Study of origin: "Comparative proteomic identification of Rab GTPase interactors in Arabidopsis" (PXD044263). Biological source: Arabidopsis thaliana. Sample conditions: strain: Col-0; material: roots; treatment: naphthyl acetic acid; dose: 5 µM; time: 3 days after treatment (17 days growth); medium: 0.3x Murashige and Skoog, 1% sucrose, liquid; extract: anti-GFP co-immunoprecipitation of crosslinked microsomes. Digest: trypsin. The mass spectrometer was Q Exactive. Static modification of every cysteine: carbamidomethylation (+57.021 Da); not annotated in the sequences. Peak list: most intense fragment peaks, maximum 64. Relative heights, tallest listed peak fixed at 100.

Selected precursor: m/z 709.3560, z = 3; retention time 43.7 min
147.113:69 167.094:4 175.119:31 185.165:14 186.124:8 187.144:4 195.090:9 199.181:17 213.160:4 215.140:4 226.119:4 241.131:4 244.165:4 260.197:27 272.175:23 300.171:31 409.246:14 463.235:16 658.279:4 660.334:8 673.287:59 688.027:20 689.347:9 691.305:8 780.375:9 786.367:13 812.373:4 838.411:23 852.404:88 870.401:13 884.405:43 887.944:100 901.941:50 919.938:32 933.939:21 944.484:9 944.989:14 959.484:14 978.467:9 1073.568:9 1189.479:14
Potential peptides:
* TREGNDLYREM[Oxidation]IESGVIK (0.90)
Mods: oxidation on M11
Calculated monoisotopic mass: 2125.0474 Da
Explained intensity: 31%
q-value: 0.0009
Order not fixed by the main ion series: T1-D6, Y8-M11, I12-E13, S14-G15
Explained peaks:
147.113	y1
673.287	b6
884.405	b15^2+
260.197	y2
933.939	b16^2+
688.027	prec-CH4SO^3+
786.367	b7
691.305	b11^2+
812.373	b13^2+
241.131	b2-NH3